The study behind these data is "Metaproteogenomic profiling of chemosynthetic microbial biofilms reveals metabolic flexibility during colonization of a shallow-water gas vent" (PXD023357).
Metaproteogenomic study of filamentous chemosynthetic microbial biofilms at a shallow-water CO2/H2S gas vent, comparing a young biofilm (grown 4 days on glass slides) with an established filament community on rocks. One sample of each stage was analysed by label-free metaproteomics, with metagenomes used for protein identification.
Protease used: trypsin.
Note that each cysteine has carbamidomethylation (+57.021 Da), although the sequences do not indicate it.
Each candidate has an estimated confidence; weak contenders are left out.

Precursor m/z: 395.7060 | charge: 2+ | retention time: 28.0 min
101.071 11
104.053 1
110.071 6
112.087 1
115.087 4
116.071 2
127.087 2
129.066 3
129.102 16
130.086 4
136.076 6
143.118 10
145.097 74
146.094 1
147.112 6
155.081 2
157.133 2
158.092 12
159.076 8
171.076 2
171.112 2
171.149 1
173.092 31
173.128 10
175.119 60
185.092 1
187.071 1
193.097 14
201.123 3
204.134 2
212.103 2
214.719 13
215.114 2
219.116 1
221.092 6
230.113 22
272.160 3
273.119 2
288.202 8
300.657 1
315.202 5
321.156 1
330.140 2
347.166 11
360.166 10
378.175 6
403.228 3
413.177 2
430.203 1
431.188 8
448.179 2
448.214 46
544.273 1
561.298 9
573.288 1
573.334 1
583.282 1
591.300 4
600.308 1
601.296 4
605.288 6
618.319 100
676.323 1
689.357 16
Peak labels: 175.12 is y1; 347.17 is y3; 448.21 is y4; 561.30 is y5; 618.32 is y6; 689.36 is y7; 173.09 is b2; 230.11 is b3; 158.09 is y1-NH3; 273.12 is y2-NH3; 330.14 is y3-NH3; 430.20 is y4-H2O; 431.19 is y4-NH3; 544.27 is y5-NH3; 600.31 is y6-H2O; 601.30 is y6-NH3; 300.66 is y6-H2O^2; 155.08 is b2-H2O; 212.10 is b3-H2O; 145.10 is a2; 101.07 is internal AG-CO; 129.07 is internal AG; 143.12 is internal GI-CO; 159.08 is internal TG; 171.11 is internal GI; 272.16 is internal GIT; 112.09 is imm. R-NH3
Plausible peptides:
- TAGITGDR	0.99
Modifications: none | Chemical formula: C31H55N11O13 | Calculated mass: 789.3981 Da | Error: -0.8 ppm | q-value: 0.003 | Neutral mass: 789.397 Da | Stretches of unproven order: G6-D7